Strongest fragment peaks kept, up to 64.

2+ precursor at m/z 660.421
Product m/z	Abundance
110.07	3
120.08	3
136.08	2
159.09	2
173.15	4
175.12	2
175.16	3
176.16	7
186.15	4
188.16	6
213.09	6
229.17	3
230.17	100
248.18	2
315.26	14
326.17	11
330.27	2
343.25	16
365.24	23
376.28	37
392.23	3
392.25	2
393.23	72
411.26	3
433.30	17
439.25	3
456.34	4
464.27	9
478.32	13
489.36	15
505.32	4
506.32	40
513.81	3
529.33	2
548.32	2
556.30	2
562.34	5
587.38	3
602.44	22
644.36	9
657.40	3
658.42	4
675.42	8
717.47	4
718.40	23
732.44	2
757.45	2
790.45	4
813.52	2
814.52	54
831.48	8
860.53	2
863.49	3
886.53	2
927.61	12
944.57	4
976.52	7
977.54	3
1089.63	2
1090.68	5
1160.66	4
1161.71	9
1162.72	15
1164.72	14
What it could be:
#1 (tmt)-YLPDIIK(tmt) (80%)
#2 (tmt)-YIPDIIK(tmt) (20%)
Observed mass: 1318.827 Da
Ions assigned for the first candidate: 376.28: y1; 489.36: y2; 602.44: y3; 717.47: y4; 814.52: y5; 927.61: y6; 393.23: b1; 506.32: b2; 718.40: b4; 831.48: b5; 944.57: b6; 365.24: a1; 478.32: a2; 213.09: internal PD; 326.17: internal LPD; 439.25: internal LPDI; 136.08: Imm-Y; 230.17: whole tag

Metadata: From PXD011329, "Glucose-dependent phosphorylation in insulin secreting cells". Source organism: Rattus norvegicus. The sample: strain: INS-1E; material: cell lysate; medium: Krebs-Ringer bicarbonate HEPES buffer; multiplexed conditions: high glucose 16.7 mM and low glucose 2.5 mM at 5, 30 and 60 min. The digest was prepared with trypsin. Instrument for these spectra: LTQ Orbitrap Elite.